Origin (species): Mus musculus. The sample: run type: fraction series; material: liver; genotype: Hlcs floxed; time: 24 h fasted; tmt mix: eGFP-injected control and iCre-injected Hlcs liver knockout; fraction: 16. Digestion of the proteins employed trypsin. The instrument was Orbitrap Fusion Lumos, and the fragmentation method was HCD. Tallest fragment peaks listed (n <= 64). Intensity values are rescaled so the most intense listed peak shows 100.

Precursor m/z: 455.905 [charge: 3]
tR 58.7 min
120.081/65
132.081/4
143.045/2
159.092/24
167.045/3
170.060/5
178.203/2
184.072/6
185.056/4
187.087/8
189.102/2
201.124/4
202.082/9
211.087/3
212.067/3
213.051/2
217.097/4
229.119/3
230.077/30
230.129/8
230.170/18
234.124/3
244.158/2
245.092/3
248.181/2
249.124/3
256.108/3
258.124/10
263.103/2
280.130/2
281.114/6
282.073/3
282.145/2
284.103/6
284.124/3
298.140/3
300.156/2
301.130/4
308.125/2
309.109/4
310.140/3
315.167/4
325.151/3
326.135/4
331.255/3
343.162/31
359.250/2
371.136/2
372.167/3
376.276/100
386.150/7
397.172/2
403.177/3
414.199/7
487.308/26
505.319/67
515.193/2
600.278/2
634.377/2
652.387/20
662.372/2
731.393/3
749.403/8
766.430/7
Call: NDIAWNFEK[+229.1629]
Assignment confidence: secure
Runners-up: none close
Mods: a TMT 6/10/11-plex tag on K9
Elemental formula: C60[13C]4H93N14[15N]O18
Bond coverage: 7 of 8
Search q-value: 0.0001
From protein: Glutathione peroxidase 1 (Gpx1, P11352)
Protein's organism: Mus musculus
Order not fixed by the main ion series: N1-D2
Peaks accounted for: 376.276 = y(1), 505.319 = y(2), 120.081 = F immonium, 343.162 = b(3), 230.077 = b(2), 487.308 = y(2)-H2O, 159.092 = W immonium, 652.387 = y(3), 230.170 = tag ion, 258.124 = internal AW, 202.082 = a(2), 749.403 = y(4)-NH3, 230.129 = internal AW-CO, 414.199 = b(4), 766.430 = y(4), 201.124 = internal DI-CO, 326.135 = b(3)-NH3, 315.167 = a(3), 301.130 = internal WN, 325.151 = b(3)-H2O, 212.067 = b(2)-H2O, 372.167 = internal AWN, 229.119 = internal DI, 244.158 = y(2)-H2O++, 213.051 = b(2)-NH3, 359.250 = y(1)-NH3, 300.156 = internal DIA, 634.377 = y(3)-H2O, 600.278 = b(5), 397.172 = b(4)-NH3